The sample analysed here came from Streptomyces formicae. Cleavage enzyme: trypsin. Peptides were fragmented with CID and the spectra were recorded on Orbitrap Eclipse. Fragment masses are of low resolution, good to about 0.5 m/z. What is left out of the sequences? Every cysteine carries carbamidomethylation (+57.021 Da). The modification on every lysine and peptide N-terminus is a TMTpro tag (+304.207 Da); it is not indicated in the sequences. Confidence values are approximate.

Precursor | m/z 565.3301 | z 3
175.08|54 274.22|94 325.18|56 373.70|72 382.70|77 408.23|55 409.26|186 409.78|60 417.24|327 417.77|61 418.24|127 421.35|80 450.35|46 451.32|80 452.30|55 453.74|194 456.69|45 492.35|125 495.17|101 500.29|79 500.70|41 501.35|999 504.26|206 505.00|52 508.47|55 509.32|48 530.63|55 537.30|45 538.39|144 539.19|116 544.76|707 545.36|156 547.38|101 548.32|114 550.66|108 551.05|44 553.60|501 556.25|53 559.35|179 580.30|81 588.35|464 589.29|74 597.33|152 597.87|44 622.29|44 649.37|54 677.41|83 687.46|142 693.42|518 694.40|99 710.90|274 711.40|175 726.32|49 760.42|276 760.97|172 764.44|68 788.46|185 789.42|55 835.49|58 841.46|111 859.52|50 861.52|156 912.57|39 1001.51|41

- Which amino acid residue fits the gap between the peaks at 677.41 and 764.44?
  The gap is 87.03, which matches serine (S), residue mass 87.03.

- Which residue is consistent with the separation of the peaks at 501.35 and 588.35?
  Difference 87.00, in line with serine (S) (residue mass 87.03).

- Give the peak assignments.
    175.08 y_1
  274.22 y_2
  501.35 y_4
  588.35 y_5
  687.46 y_6
  788.46 y_7
  859.52 y_8
  677.41 b_4
  764.44 b_5
  835.49 b_6
  453.74 b_7++
  504.26 b_8++
  553.60 b_9++
  597.33 b_10++
  710.90 b_12++
  760.42 b_13++
  912.57 y_9-H2O
  544.76 b_9-H2O++
  559.35 precursor-H2O+++
  589.29 y_5 iso1
  789.42 y_7 iso1

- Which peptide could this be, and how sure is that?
  1) TTGLSAATVSNIVR | secure, 99%

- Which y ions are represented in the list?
  y1, y2, y4, y5, y6, y7 and y8.

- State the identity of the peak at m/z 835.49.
  The ion observed at m/z 835.49 is b_6. It represents the first 6 residues (TTGLSA), charge 1+.

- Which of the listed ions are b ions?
  b4, b5, b6, b7, b8, b9, b10, b12 and b13.